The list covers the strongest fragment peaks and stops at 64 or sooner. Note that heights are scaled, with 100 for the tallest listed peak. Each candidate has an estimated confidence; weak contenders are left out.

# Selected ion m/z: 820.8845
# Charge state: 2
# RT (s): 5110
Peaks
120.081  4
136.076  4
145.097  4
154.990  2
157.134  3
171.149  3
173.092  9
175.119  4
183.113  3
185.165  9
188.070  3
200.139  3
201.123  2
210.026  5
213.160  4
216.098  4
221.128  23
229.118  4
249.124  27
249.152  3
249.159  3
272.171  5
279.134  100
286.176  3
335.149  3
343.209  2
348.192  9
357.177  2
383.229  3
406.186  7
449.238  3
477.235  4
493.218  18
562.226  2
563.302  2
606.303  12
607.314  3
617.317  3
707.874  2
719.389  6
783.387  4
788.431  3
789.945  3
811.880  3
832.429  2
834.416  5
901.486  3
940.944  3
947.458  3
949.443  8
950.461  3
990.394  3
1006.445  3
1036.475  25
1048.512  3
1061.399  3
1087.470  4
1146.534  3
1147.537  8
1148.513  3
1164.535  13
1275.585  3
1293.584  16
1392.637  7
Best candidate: TFVEQSDDILSAC(cam)R [99%]
Chemical formula: C68H109N19O26S
Calculated monoisotopic mass: 1639.7512 Da
Mass error: +2.0 ppm
Protein match: ATP-dependent RNA helicase ROK1 (ROK1, P45818)
Residues: 289-302
Fragment ions: 120.081: imm F, 175.119: y1, 183.113: int(LS-H2O), 201.123: int(LS), 216.098: int(QS), 221.128: a2, 229.118: int(VE), 249.124: b2, 335.149: y2, 348.192: b3, 357.177: int(VEQ), 406.186: y3, 449.238: a4, 477.235: b4, 493.218: y4, 606.303: y5, 719.389: y6, 811.880: parent-H2O^2+, 834.416: y7, 949.443: y8, 1036.475: y9, 1146.534: y10-H2O, 1164.535: y10, 1293.584: y11, 1392.637: y12

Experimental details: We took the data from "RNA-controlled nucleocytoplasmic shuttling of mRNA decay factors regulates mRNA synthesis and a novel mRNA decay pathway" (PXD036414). Biological source: Saccharomyces cerevisiae. The sample: treatment: anti-FLAG pull-down (bait Xrn1-FLAG); extract: SDS-PAGE in-gel tryptic digest. The protease used was trypsin. Setup: Q Exactive, HCD.